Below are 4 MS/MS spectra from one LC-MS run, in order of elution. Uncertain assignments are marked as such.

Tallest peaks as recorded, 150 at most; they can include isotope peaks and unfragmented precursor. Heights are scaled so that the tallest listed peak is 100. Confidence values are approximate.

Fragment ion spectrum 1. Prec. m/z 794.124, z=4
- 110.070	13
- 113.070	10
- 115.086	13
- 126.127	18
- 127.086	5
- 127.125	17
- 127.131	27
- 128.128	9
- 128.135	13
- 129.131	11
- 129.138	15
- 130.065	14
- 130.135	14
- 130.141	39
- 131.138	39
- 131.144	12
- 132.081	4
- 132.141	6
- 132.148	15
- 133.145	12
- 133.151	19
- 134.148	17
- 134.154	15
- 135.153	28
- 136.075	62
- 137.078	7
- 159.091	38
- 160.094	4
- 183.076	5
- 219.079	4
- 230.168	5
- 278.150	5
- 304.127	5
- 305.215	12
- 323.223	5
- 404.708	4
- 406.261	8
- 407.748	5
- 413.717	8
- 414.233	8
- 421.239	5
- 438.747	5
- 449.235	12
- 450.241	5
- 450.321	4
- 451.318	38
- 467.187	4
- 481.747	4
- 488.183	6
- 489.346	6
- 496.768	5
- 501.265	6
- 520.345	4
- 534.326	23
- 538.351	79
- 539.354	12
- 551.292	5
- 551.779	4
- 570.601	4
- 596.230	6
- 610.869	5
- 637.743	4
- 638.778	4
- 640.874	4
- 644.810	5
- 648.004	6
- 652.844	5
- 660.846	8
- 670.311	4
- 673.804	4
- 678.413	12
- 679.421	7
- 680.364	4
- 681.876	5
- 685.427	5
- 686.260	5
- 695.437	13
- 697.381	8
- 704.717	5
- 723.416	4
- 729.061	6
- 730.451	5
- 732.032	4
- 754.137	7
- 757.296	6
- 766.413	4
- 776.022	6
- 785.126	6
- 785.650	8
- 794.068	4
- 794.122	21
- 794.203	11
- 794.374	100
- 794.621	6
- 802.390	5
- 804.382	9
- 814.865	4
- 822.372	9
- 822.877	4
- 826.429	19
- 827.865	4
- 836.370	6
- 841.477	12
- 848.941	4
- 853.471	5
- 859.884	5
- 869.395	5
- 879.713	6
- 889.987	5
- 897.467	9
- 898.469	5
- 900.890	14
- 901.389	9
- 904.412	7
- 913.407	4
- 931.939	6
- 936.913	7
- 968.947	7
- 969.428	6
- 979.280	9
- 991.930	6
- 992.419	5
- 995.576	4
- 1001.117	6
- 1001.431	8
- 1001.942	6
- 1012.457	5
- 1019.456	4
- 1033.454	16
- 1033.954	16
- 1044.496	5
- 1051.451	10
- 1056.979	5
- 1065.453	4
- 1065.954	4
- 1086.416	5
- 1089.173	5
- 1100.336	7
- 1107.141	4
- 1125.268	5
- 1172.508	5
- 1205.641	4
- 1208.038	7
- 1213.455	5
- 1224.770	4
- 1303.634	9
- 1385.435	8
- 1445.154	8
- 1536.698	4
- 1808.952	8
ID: [+304.2071]-TQYEAM[+15.9949]ASSNMHEAEEWYRSK[+304.2071] via the M+1 peak [50%]; [+304.2071]-TQYEAM[+15.9949]ASSN[+0.9840]MHEAEEWYRSK[+304.2071] [45%]
Species: Homo sapiens
Peak annotations, taking the likeliest candidate: 538.351 is y2, 136.075 is immonium Y, 131.138 is reporter, 130.141 is reporter, 451.318 is y1, 159.091 is immonium W, 135.153 is reporter, 127.131 is reporter, 534.326 is b2, 826.429 is b4, 133.151 is reporter, 126.127 is reporter, 127.125 is reporter, 134.148 is reporter, 129.138 is reporter, 132.148 is reporter, 134.154 is reporter, 130.135 is reporter, 900.890 is b13^2, 110.070 is immonium H, 128.135 is reporter, 133.145 is reporter, 305.215 is tag ion, 131.144 is reporter, 539.354 is y2 13C, 129.131 is reporter, 897.467 is b5, 128.128 is reporter, 901.389 is b13^2 13C, 406.261 is b1, 697.381 is b3, 137.078 is immonium Y 13C, 991.930 is b15-H2O^2, 501.265 is y9^3, 132.141 is reporter, 836.370 is b12^2, 1044.496 is b6, 898.469 is b5 13C, 992.419 is b15-NH3^2, 520.345 is y2-H2O, 1065.954 is b16^2 13C, 467.187 is internal-HEAE, 160.094 is immonium W 13C, 1065.453 is b16^2, 680.364 is b3-NH3, 827.865 is b12-NH3^2

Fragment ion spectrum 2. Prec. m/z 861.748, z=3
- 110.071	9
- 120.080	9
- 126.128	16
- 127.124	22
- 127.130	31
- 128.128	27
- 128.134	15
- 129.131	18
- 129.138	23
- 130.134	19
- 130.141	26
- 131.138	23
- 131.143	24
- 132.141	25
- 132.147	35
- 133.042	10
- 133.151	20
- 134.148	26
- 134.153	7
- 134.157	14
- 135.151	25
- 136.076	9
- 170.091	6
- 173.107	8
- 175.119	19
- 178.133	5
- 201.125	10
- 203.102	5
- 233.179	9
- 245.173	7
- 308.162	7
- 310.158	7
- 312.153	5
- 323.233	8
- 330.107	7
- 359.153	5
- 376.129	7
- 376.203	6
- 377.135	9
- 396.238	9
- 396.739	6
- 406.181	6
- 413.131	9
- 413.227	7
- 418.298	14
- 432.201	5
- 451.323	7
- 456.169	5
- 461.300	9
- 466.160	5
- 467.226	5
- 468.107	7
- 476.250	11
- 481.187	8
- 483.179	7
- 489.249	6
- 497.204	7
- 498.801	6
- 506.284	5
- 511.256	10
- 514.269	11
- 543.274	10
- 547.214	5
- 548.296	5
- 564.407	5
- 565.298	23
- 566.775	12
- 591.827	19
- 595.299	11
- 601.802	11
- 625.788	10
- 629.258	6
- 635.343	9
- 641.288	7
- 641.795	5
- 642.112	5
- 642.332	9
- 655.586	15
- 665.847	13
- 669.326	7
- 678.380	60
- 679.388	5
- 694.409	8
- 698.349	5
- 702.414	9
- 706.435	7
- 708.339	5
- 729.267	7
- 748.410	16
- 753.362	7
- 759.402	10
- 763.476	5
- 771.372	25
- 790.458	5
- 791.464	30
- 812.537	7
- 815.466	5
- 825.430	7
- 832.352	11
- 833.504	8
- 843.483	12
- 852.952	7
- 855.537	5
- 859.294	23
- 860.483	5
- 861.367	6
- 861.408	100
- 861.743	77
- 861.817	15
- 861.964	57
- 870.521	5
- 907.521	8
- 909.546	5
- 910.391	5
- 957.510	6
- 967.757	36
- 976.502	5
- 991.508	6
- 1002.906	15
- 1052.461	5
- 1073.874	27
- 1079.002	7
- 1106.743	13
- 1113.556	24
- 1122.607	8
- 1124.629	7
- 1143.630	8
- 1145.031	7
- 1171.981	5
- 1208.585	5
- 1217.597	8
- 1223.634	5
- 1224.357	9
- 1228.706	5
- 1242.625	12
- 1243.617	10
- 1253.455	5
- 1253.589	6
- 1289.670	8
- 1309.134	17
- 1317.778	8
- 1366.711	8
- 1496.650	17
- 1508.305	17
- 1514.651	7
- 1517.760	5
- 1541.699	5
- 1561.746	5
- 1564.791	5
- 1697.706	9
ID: [+304.2071]-EMLIC[+57.0215]TN[+0.9840]MEDLREQTHTR via the M+1 peak [85%]
Species: Homo sapiens
Peak annotations: 678.380 is b3, 132.147 is reporter, 127.130 is reporter, 791.464 is b4, 128.128 is reporter, 134.148 is reporter, 130.141 is reporter, 135.151 is reporter, 771.372 is y6, 132.141 is reporter, 131.143 is reporter, 565.298 is b2, 131.138 is reporter, 129.138 is reporter, 127.124 is reporter, 133.151 is reporter, 175.119 is y1, 130.134 is reporter, 129.131 is reporter, 126.128 is reporter, 128.134 is reporter, 134.157 is reporter, 514.269 is y4, 133.042 is immonium C(cam), 642.332 is y5, 110.071 is immonium H, 134.153 is reporter, 753.362 is y6-H2O, 413.227 is y3, 1145.031 is b16-H2O^2, 679.388 is b3 13C, 708.339 is y11^2

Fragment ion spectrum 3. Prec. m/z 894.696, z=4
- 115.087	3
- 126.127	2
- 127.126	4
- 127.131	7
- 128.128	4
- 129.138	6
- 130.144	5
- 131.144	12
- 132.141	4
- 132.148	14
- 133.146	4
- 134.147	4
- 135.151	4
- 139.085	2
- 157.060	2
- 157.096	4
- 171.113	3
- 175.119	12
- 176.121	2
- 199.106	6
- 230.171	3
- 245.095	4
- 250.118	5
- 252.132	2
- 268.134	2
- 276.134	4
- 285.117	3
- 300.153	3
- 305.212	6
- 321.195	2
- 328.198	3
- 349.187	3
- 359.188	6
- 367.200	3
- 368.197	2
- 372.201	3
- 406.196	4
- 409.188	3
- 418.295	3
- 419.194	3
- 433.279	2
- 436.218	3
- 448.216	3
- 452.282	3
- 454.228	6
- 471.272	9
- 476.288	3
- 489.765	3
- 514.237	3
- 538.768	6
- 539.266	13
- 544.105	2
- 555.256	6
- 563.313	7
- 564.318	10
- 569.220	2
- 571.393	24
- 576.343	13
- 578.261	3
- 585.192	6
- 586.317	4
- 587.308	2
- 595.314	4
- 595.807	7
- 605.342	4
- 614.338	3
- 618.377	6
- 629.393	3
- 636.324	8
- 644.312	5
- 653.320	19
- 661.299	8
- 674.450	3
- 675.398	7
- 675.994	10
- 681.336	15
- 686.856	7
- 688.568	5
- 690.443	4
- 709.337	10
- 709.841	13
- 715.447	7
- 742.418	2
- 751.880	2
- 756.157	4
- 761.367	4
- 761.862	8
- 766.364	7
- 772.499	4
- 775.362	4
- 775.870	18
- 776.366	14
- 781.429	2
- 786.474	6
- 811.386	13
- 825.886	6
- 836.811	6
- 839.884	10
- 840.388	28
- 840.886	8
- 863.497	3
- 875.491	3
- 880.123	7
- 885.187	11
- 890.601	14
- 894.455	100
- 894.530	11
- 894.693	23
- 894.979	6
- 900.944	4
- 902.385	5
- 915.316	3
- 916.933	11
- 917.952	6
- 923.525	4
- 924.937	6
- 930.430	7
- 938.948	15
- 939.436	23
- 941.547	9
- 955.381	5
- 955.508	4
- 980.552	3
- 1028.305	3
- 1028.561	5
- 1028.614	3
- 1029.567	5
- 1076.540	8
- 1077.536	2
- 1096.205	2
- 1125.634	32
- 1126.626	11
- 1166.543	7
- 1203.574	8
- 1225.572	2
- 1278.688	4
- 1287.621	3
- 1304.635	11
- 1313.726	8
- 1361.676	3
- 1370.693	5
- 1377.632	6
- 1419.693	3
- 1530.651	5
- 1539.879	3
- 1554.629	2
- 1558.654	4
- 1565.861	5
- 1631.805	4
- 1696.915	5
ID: [+304.2071]-RDPSSNDIN[+0.9840]GGMEPTPSTVSTPSPSADLLGLR via the M+2 peak [80%]; [+304.2071]-RDPSSN[+0.9840]DINGGMEPTPSTVSTPSPSADLLGLR via the M+2 peak [5%]
Species: Homo sapiens
Peak annotations, taking the likeliest candidate: 1125.634 is y11, 840.388 is b13^2 13C, 571.393 is y5, 775.870 is b12^2 13C, 681.336 is b10^2, 938.948 is b15^2, 132.148 is reporter, 776.366 is b12^2 13C2, 576.343 is b2, 709.841 is b11^2, 539.266 is b7^2 13C, 175.119 is y1, 131.144 is reporter, 1304.635 is b9, 839.884 is b13^2, 941.547 is y9, 471.272 is y9^2, 840.886 is b13^2 13C2, 1313.726 is y13, 1076.540 is b7, 930.430 is b15-NH3^2, 766.364 is b12-H2O^2, 563.313 is y11^2, 127.131 is reporter, 305.212 is tag ion, 129.138 is reporter, 538.768 is b7^2, 130.144 is reporter, 644.312 is b9-NH3^2, 1028.561 is y10, 1029.567 is y10 13C, 775.362 is b12^2, 132.141 is reporter, 134.147 is reporter, 128.128 is reporter, 133.146 is reporter, 127.126 is reporter, 923.525 is y9-H2O, 135.151 is reporter, 595.314 is b8^2, 1287.621 is b9-NH3, 372.201 is b4-NH3^2, 328.198 is y3-NH3, 1361.676 is b10, 300.153 is internal-ADL, 176.121 is y1 13C, 742.418 is b4-H2O, 126.127 is reporter, 1077.536 is b7 13C

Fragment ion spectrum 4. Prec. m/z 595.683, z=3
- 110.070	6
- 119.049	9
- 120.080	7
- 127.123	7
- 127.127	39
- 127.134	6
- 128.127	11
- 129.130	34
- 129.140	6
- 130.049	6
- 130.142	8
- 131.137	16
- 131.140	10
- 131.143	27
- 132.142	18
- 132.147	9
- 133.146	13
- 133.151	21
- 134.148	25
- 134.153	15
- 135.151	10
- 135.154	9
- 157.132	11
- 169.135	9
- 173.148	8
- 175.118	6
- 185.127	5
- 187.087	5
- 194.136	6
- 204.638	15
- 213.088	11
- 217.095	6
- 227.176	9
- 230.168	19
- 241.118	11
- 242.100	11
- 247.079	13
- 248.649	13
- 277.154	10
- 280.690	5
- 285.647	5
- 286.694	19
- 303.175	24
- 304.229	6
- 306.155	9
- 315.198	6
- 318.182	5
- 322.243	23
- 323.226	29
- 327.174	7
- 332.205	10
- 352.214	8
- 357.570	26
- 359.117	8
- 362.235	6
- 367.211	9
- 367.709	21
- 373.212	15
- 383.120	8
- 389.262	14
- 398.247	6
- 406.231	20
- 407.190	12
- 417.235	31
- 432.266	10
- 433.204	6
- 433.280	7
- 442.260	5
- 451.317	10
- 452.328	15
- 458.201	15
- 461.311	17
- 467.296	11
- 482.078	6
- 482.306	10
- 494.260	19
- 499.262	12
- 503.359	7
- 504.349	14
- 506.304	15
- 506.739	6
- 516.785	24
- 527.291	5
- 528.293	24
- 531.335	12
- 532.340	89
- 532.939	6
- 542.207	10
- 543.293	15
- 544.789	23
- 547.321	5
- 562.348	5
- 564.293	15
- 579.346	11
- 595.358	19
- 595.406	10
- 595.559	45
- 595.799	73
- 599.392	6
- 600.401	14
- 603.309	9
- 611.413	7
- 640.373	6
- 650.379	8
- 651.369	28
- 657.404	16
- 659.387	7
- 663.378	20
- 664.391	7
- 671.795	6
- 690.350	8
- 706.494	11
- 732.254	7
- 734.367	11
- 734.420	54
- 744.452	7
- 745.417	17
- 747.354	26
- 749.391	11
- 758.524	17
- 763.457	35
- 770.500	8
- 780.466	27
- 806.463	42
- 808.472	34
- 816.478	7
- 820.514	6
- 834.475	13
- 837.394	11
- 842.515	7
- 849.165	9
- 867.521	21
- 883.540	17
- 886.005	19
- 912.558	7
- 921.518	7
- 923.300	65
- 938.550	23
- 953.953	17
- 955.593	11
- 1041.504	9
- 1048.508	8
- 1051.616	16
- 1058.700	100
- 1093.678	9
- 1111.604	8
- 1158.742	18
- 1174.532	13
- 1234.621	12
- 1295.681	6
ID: no peptide assigned

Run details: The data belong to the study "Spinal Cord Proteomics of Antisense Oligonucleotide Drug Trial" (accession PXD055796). The origin of the sample is Homo sapiens. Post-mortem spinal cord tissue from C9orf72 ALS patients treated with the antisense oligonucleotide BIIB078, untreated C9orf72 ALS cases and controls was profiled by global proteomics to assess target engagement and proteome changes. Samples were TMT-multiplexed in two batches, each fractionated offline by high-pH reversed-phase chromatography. Recorded for this sample: run type: fraction series; material: spinal cord tissue; extract: high-pH reversed-phase peptide fraction; fraction: 60. Proteins were subjected to digestion with trypsin. Which instrument and fragmentation? Orbitrap Astral and HCD.